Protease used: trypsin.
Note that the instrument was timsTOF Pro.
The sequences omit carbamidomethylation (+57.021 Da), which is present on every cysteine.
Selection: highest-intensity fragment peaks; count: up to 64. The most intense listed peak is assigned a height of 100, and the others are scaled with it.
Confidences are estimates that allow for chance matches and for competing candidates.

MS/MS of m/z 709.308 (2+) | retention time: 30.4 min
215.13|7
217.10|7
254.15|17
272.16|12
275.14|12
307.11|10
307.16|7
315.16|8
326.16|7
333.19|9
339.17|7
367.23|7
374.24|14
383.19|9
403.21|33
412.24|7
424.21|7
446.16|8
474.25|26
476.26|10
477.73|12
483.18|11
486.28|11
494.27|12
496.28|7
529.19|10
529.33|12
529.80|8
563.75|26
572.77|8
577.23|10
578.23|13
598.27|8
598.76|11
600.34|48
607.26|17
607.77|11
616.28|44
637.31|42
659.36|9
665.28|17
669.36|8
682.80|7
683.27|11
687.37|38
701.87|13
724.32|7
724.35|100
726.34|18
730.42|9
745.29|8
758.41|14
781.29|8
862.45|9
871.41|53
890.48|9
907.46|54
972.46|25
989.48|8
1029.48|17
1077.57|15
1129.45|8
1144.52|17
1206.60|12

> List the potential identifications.
ADSN[Deamidated]GTFSYAMPR 99%

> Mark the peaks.
- y6, 724.35
- y7, 871.41
- y11^2, 616.28
- y5, 637.31
- y3, 403.21
- y10-H2O^2, 563.75
- y4, 474.25
- y8, 972.46
- y10, 1144.52
- y9, 1029.48
- y11-H2O^2, 607.26
- y12-NH3^2, 665.28
- y8-H2O^2, 477.73
- y11-NH3^2, 607.77
- b6-H2O, 529.19
- b5, 446.16
- b8, 781.29